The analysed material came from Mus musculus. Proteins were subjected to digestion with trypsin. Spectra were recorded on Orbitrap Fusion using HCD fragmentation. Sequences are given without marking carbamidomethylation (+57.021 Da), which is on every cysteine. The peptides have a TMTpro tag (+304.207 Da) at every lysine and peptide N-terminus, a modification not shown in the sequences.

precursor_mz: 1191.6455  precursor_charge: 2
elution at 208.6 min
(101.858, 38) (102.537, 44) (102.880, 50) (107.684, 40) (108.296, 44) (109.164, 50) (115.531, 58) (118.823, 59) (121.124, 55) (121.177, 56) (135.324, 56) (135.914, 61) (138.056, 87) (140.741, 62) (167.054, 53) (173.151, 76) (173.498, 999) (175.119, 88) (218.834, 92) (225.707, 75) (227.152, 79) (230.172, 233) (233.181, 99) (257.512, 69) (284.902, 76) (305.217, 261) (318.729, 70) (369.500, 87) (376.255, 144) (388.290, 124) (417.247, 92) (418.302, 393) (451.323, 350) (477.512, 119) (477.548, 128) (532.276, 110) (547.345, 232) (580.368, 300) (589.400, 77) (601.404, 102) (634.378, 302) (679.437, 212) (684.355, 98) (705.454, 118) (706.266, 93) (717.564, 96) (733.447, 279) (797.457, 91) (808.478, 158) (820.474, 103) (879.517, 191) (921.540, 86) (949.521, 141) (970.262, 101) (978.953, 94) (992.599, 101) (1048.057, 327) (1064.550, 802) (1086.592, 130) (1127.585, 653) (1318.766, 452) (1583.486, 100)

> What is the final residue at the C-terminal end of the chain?
K, that is, lysine.

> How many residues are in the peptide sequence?
A total of 16 residues.

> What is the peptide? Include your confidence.
LESVSEDPTQLAEVEK
Match probability: 99%
Alternative assignments: none close

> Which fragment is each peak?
[(451.323, "y1"), (580.368, "y2"), (679.437, "y3"), (808.478, "y4"), (879.517, "y5"), (992.599, "y6"), (1318.766, "y9"), (418.302, "b1"), (547.345, "b2"), (634.378, "b3"), (733.447, "b4"), (820.474, "b5"), (949.521, "b6"), (1064.550, "b7"), (705.454, "a4"), (305.217, "intact tag")]

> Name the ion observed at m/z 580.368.
Identity of m/z 580.368: y2 - the last 2 residues (EK), charge 1+.

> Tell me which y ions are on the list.
y1, y2, y3, y4, y5, y6 and y9.

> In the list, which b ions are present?
b1, b2, b3, b4, b5, b6 and b7.